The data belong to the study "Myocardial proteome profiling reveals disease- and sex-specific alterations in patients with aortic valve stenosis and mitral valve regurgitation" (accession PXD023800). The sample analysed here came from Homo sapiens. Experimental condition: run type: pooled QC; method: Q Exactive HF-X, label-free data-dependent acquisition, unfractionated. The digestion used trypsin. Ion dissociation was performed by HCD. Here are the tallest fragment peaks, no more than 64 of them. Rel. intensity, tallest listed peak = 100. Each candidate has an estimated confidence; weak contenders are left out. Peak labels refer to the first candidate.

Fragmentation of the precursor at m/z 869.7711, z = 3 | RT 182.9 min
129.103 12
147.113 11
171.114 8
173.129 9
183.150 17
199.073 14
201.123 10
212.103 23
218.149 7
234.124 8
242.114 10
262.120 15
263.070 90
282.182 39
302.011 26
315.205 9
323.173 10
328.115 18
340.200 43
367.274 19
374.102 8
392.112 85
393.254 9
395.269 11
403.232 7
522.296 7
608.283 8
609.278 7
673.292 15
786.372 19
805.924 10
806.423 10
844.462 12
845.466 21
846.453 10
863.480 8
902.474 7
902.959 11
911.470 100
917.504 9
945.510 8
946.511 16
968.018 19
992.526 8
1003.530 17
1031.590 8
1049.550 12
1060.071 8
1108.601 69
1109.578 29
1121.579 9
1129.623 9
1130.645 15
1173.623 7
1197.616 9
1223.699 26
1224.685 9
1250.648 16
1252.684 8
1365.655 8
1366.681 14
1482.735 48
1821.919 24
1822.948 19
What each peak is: 147.113 [y1], 393.254 [y3], 522.296 [y4], 863.480 [y7], 992.526 [y8], 1121.579 [y9], 1482.735 [y12], 805.924 [y13++], 1821.919 [y15], 911.470 [y15++], 968.018 [y16++], 1003.530 [y17++], 1060.071 [y18++], 1108.601 [y19++], 263.070 [b2], 392.112 [b3], 673.292 [b6], 786.372 [b7], 129.103 [y1-H2O], 845.466 [y7-H2O], 846.453 [y7-NH3], 902.474 [y15-H2O++], 902.959 [y15-NH3++], 199.073 [b2-CH4SO], 328.115 [b3-CH4SO], 374.102 [b3-H2O], 212.103 [int. PN], 282.182 [int. PIA], 340.200 [int. PNK], 395.269 [int. PIAI], 806.423 [y13++ isotope]
Interpretation: M[+15.9949]DEPIAIPNKPYTEEELVEFVK - 99%
Monoisotopic mass: 2606.2826 Da; Intensity explained: 66%; Bonds covered: 14 of 21; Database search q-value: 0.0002; Termini: one end was not made by the enzyme; Order not fixed by the main ion series: M1-D2, P8-N9, P11-T13, E16-V18, F20-V21